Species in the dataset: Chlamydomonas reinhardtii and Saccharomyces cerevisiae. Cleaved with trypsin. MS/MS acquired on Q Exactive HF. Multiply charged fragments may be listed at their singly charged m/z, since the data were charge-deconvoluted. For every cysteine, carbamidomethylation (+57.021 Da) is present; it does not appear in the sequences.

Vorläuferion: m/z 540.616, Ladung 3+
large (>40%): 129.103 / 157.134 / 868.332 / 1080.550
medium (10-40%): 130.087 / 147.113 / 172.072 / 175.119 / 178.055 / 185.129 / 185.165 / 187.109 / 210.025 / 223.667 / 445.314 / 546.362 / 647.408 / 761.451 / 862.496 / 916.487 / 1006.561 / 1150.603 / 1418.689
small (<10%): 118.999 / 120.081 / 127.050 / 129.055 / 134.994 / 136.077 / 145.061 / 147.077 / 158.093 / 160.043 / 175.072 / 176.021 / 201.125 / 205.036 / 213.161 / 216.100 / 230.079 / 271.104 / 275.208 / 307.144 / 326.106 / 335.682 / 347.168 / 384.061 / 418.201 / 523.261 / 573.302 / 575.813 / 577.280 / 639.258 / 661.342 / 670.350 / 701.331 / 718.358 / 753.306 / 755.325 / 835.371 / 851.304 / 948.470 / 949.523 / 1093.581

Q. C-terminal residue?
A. Lysine, K.

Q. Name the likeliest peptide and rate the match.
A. ALNGNGSGSTNTTGLKK
Probability correct: 99%

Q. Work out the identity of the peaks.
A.
- 129.103: y1-H2O
- 130.087: y1-NH3
- 147.113: y1
- 157.134: a2
- 185.129: b2
- 275.208: y2
- 445.314: y4
- 546.362: y5
- 575.813: y12^2+
- 647.408: y6
- 661.342: y14^2+
- 718.358: y15^2+
- 761.451: y7
- 862.496: y8
- 949.523: y9
- 1006.561: y10
- 1093.581: y11
- 1150.603: y12
- 1418.689: y15-NH3